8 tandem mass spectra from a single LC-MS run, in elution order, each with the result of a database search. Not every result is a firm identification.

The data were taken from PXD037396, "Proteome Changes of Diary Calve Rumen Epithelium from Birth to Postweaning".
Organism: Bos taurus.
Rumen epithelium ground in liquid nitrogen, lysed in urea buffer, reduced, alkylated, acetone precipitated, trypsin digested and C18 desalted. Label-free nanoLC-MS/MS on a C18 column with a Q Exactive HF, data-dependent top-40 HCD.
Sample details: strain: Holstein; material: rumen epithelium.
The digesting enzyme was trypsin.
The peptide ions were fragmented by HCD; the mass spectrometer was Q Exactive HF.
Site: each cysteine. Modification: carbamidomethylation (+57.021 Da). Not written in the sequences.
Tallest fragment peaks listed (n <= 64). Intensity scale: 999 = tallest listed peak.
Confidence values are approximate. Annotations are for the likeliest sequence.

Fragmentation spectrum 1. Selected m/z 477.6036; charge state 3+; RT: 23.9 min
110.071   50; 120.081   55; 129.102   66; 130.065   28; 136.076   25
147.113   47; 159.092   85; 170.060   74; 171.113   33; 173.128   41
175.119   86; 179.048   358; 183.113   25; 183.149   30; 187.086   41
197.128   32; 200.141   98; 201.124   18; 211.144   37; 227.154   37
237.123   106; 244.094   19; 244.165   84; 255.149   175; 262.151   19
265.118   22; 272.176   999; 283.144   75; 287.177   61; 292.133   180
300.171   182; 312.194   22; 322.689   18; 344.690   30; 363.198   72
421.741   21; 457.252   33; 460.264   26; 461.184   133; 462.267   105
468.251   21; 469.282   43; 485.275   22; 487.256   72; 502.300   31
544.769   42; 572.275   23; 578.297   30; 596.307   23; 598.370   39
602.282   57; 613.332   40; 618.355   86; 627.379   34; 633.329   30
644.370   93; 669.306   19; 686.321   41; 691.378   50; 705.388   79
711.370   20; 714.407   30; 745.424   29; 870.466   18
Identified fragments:
y1	175.119
y2	262.151
y3	363.198
y4	462.267
y6	618.355
y7	705.388
b4	485.275
b5	613.332
b8	870.466
y7-NH3²⁺	344.690
b4-NH3	468.251
b5-NH3	596.307
Peptide: KENLQLSGVVTSR
Probability: 90%
Share of listed intensity explained: 13%
Backbone bonds with an ion: 9 of 12
Order not shown by the fragments: K1-L4

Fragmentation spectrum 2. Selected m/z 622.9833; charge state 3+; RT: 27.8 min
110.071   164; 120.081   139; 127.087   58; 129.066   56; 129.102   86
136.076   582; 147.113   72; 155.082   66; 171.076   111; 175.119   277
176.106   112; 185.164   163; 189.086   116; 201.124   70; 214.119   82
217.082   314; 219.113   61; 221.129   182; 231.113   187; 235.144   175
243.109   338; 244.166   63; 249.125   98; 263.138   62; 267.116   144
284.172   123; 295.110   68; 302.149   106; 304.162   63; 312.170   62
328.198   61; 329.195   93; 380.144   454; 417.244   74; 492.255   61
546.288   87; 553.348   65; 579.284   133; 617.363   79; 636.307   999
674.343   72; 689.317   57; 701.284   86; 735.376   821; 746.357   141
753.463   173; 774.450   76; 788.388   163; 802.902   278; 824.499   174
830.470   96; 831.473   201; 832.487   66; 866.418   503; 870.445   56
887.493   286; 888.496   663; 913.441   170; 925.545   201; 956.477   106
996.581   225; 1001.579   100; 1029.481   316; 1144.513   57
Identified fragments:
y1	175.119
y2	304.162
y13²⁺	746.357
y14²⁺	802.902
b2	263.138
a2	235.144
immonium Y	136.076
Peptide: YVLSSQYRPDVSPAER
Probability: 90%
Share of listed intensity explained: 14%
Backbone bonds with an ion: 4 of 15
Order not shown by the fragments: Y1-V2, S4-A14
Probable co-eluting peptide: AGNLGGGVVTIER, charge 2, m/z 621.84; its peaks: b2 129.066, b3 243.109, y3 417.244, y5 617.363, y8 830.470, y9 887.493

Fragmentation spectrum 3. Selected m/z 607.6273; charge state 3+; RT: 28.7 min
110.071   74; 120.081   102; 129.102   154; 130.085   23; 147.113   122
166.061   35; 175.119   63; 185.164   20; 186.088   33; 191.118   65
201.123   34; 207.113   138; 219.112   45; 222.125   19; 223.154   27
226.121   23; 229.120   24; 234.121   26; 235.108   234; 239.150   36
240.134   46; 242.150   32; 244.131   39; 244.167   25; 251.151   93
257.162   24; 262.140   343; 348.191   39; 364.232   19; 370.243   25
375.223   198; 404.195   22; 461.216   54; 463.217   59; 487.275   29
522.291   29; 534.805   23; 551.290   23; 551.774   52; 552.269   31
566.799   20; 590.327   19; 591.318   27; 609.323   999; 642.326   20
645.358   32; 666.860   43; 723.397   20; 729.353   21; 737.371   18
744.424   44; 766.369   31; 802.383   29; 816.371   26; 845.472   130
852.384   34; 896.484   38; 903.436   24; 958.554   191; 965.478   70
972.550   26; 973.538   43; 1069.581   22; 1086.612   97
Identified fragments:
y1	147.113
y8	766.369
y9	903.436
b2	219.112
y1-H2O	129.102
y1-NH3	130.085
y12-NH3²⁺	642.326
a2	191.118
immonium H	110.071
immonium F	120.081
Peptide: FAASGSFLHHMAGVSSSK
Probability: 60%
Probable co-eluting peptide: KQITVEELVR, charge 2, m/z 607.86; its peaks: y1 175.119, b2 257.162, b3 370.243, y5 645.358, y6 744.424, y7 845.472, y8 958.554, y9 1086.612

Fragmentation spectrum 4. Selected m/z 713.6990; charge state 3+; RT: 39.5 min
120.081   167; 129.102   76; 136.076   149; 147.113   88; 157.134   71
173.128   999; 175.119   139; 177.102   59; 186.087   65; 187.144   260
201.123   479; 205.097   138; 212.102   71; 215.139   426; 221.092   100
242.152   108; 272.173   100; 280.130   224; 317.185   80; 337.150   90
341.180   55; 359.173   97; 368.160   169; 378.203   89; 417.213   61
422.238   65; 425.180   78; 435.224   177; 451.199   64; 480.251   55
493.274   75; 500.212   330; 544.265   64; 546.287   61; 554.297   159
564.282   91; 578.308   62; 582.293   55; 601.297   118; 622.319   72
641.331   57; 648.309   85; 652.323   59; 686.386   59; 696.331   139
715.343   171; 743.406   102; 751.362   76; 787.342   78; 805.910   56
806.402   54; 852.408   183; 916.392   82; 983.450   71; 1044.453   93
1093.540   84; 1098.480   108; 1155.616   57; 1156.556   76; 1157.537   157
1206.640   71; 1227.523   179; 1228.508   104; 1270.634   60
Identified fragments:
y1	175.119
y7	787.342
y8	916.392
y9	1044.453
y10	1157.537
y11	1270.634
y15²⁺	805.910
b2	201.123
y10-CH4SO	1093.540
a2	173.128
int. PSGV	341.180
Peptide: TVIQSPSGVILQEAADM[+15.9949]HAR
Probability: 90%
Share of listed intensity explained: 28%
Backbone bonds with an ion: 8 of 19
Order not shown by the fragments: T1-V2, I3-S5, P6-V9, A14-A19

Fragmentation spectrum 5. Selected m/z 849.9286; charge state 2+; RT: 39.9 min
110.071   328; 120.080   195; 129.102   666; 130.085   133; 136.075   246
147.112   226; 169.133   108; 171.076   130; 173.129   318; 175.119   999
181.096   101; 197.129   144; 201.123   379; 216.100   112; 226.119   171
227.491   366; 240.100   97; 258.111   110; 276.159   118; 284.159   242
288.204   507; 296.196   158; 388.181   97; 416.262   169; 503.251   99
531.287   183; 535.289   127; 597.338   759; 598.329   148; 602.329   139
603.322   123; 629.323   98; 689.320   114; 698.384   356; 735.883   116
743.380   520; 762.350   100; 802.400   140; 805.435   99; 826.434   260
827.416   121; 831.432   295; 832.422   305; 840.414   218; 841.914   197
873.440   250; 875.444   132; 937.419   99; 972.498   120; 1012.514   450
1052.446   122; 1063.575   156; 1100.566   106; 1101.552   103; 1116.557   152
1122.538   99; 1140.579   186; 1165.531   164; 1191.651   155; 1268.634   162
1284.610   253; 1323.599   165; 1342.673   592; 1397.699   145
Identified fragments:
y1	175.119
y2	288.204
y5	597.338
y6	698.384
y7	826.434
y8	1012.514
y9	1140.579
y10	1268.634
y11	1397.699
b2-H2O	171.076
b3-H2O	284.159
Peptide: TSLEQQWQTPPDLR
Probability: 99%
Share of listed intensity explained: 29%
Backbone bonds with an ion: 9 of 13
Order not shown by the fragments: T1-L3, P10-D12

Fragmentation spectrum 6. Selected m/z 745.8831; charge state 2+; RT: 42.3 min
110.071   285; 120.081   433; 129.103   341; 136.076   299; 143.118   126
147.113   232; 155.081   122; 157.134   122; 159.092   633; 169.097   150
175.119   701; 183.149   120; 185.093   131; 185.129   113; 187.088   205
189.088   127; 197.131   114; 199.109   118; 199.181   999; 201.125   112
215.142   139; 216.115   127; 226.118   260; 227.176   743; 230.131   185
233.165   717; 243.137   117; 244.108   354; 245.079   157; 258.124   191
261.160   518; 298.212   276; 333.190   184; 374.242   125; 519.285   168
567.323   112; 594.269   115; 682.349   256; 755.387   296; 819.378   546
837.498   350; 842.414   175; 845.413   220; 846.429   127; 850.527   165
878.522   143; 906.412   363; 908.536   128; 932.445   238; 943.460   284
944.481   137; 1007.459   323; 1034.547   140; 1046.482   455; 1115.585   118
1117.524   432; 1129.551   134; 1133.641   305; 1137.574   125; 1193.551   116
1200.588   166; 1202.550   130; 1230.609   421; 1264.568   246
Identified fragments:
y1	175.119
y3	333.190
y5	519.285
y6	682.349
y7	845.413
y8	932.445
y9	1046.482
y10	1117.524
y11	1230.609
b2	261.160
b3	374.242
a2	233.165
int. ILA	298.212
immonium F	120.081
immonium Y	136.076
Peptide: FILANSYYSVSAR
Probability: 99%
Share of listed intensity explained: 33%
Backbone bonds with an ion: 9 of 12
Order not shown by the fragments: F1-I2, S9-V10, S11-A12

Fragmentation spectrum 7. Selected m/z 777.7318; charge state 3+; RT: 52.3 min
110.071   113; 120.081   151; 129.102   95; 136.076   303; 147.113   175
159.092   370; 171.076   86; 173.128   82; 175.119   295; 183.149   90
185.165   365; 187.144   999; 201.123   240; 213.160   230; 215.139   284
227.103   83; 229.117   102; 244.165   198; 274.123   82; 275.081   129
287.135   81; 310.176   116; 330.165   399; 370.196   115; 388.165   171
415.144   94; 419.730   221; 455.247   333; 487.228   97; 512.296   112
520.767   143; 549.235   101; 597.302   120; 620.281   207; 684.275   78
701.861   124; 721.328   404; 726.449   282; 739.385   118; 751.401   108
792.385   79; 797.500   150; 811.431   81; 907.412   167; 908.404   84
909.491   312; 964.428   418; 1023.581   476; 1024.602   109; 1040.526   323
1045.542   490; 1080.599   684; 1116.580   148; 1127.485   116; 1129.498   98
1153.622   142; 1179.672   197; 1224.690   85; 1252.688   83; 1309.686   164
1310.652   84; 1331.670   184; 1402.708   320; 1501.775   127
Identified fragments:
y1	147.113
y2	310.176
y4	597.302
y6	811.431
y8	1045.542
y9	1116.580
y11	1331.670
y12	1402.708
y12²⁺	701.861
y13	1501.775
b2	215.139
b3	330.165
y1-H2O	129.102
a2	187.144
int. ASQ	287.135
int. LNC	388.165
immonium H	110.071
immonium Y	136.076
immonium W	159.092
Peptide: TLDLNCLVASQAPHTITWYK
Probability: 99%
Share of listed intensity explained: 36%
Backbone bonds with an ion: 11 of 19
Order not shown by the fragments: T1-L2, L4-L7, S10-Q11, P13-H14, T15-I16, T17-W18

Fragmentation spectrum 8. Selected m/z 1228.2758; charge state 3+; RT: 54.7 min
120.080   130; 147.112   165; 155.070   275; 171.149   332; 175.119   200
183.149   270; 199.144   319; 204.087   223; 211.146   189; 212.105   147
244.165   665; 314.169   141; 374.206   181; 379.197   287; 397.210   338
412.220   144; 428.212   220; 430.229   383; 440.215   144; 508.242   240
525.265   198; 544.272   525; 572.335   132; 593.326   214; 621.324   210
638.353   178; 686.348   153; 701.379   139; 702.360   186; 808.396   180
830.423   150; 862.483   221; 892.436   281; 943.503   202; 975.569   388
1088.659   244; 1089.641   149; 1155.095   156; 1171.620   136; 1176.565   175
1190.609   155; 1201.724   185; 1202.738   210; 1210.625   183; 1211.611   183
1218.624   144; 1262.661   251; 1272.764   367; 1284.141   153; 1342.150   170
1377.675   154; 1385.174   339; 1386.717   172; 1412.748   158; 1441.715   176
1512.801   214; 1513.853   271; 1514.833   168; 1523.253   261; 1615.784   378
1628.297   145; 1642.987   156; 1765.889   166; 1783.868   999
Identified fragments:
y1	147.112
y2	244.165
y5	572.335
y6	701.379
y7	830.423
y8	943.503
y10	1171.620
y12	1412.748
y15	1765.889
y23²⁺	1218.624
y24²⁺	1284.141
y26²⁺	1385.174
y27²⁺	1441.715
y28²⁺	1523.253
y30²⁺	1628.297
b2	199.144
b3	314.169
b4	428.212
b5	525.265
b6	638.353
y33-NH3²⁺	1783.868
b5-NH3	508.242
b6-NH3	621.324
a2	171.149
int. PIY	374.206
int. DNPI	440.215
Peptide: VVDNPIYLSDMGAALTGAESHELQEVLEETNIPK
Probability: 99%
Share of listed intensity explained: 42%
Backbone bonds with an ion: 18 of 33
Order not shown by the fragments: S9-D10, G12-E19, S20-E22, L23-Q24, E25-V26, T30-I32